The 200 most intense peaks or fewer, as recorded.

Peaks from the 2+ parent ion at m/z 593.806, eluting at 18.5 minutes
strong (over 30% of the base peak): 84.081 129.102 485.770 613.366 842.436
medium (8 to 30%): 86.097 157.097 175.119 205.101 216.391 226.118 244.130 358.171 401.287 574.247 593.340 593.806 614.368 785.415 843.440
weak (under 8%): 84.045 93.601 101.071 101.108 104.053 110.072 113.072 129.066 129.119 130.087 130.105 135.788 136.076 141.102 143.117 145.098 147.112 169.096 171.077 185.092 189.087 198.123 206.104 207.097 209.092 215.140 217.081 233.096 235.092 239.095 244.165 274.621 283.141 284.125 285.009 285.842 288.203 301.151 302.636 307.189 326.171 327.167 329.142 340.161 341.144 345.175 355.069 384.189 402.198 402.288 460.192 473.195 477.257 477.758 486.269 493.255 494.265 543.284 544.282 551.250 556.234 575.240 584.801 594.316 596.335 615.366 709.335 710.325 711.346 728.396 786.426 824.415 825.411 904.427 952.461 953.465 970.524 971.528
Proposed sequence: TDKGGDPDLLR
Confidence in the match: near certain
Formula: C49H83N15O19 | Calculated monoisotopic mass: 1185.5990 Da | Intensity explained: 58% | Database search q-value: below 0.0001 | Neutral mass: 1185.597 Da
Labelled peaks: {"175.119": "y1", "288.203": "y2", "401.287": "y3", "613.366": "y5", "307.189": "y5²⁺", "728.396": "y6", "785.415": "y7", "842.436": "y8", "970.524": "y9", "485.770": "y9²⁺", "543.284": "y10²⁺", "217.081": "b2", "345.175": "b3", "402.198": "b4", "574.247": "b6", "596.335": "y5-NH3", "477.257": "y9-NH3²⁺", "327.167": "b3-H2O", "384.189": "b4-H2O", "556.234": "b6-H2O", "189.087": "a2", "584.801": "prec-H2O²⁺", "593.806": "prec²⁺", "244.130": "internal DK", "301.151": "internal DKG", "326.171": "internal PDL", "358.171": "internal DKGG", "84.081": "immonium K-NH3", "86.097": "immonium L/I", "101.108": "immonium K", "402.288": "y3 M+1", "477.758": "y9-NH3²⁺ M+1", "486.269": "y9²⁺ M+1", "614.368": "y5 M+1", "615.366": "y5 M+2", "786.426": "y7 M+1", "843.440": "y8 M+1", "971.528": "y9 M+1"}

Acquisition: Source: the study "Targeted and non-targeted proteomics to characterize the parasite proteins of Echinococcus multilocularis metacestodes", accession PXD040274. Sample origin: Echinococcus multilocularis. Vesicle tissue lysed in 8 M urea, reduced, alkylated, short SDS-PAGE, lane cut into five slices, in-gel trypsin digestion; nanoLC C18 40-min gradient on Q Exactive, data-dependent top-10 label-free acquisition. The sample: material: metacestode vesicle tissue; method: nanoLC C18, Q Exactive, data-dependent label-free. The peptides come from proteins digested with trypsin. The fragments were produced by HCD.